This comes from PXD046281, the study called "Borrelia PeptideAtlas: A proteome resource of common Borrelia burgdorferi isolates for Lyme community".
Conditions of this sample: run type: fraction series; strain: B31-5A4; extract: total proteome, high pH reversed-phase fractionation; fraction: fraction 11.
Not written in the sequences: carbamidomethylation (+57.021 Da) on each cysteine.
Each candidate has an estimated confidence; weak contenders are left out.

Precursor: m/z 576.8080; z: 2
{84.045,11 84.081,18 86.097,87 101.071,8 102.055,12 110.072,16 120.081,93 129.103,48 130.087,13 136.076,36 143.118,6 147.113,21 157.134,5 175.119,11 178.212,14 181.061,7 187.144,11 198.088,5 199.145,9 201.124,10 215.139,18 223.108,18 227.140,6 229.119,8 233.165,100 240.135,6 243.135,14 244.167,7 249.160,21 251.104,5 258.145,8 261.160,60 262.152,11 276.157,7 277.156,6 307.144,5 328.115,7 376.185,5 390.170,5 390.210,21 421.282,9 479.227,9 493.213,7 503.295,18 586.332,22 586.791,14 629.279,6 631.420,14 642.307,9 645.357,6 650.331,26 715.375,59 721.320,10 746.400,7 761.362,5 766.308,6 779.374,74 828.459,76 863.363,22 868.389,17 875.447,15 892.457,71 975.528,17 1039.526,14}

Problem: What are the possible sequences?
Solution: LFIEM[+15.9949]IQSR
Confidence in the match: very high, 99%

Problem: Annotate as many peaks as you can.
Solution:
175.119  y1
262.152  y2
390.210  y3
779.374  y6
892.457  y7
1039.526  y8
261.160  b2
586.332  y5-CH4SO
715.375  y6-CH4SO
761.362  y6-H2O
828.459  y7-CH4SO
975.528  y8-CH4SO
233.165  a2
215.139  int IE-CO
243.135  int IE
390.170  int IEM[+15.9949]
84.045  imm. E-H2O
86.097  imm. L/I
101.071  imm. Q
102.055  imm. E
120.081  imm. F

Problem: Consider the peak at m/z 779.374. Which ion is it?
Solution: m/z 779.374 is due to y6, that is, the last 6 residues (EMIQSR), charge 1+.

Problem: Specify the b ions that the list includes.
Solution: b2.

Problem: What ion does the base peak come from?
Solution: The ion a2 gives the peak at m/z 233.165; it corresponds to the first 2 residues (LF), charge 1+, minus CO.

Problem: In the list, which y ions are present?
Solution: y1, y2, y3, y6, y7 and y8.